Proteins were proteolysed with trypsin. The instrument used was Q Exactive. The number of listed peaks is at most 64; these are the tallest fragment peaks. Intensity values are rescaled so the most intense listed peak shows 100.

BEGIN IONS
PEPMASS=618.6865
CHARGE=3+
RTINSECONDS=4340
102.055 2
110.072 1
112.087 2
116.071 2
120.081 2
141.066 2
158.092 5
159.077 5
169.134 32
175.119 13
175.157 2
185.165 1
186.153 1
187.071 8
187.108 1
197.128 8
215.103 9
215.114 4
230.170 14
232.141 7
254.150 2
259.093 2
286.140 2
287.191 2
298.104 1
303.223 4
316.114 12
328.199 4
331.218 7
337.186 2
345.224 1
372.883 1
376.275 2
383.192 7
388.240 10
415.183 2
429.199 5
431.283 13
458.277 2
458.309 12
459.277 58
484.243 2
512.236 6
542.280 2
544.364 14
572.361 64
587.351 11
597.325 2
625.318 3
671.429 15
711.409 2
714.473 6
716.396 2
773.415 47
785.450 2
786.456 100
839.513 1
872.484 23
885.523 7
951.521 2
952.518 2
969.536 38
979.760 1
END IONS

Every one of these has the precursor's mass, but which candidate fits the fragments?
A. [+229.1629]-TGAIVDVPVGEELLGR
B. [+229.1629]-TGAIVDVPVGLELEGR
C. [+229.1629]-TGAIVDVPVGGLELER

Option A: [+229.1629]-TGAIVDVPVGEELLGR.

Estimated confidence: 99%
What each peak is: y1 +R = 175.119, y2 +G = 232.141, y3 +L = 345.224, y4 +L = 458.309, y5 +E = 587.351, y6 +E = 716.396, y7 +G = 773.415, y8 +V = 872.484, y9 +P = 969.536, b1 +[+229.1629]-T = 331.218, b2 +G = 388.240, b3 +A = 459.277, b4 +I = 572.361, b5 +V = 671.429, b6 +D = 786.456, b7 +V = 885.523, y1-NH3 = 158.092, y2-NH3 = 215.114, y3-NH3 = 328.199, y9-H2O = 951.521, y9-NH3 = 952.518, a1 = 303.223, a3 = 431.283, a4 = 544.364, int GE-CO = 159.077, int VP-CO = 169.134, int GE = 187.071, int VD-CO = 187.108, int VP = 197.128, int VD = 215.103, int PVG = 254.150, int EE = 259.093, int VGE = 286.140, int GEE-H2O = 298.104, int GEE = 316.114, int PVGE = 383.192, int VGEE = 415.183, int GEEL = 429.199, int PVGEE = 512.236, int PVGEEL = 625.318, Imm-E = 102.055, Imm-R-NH3 = 112.087, whole tag = 230.170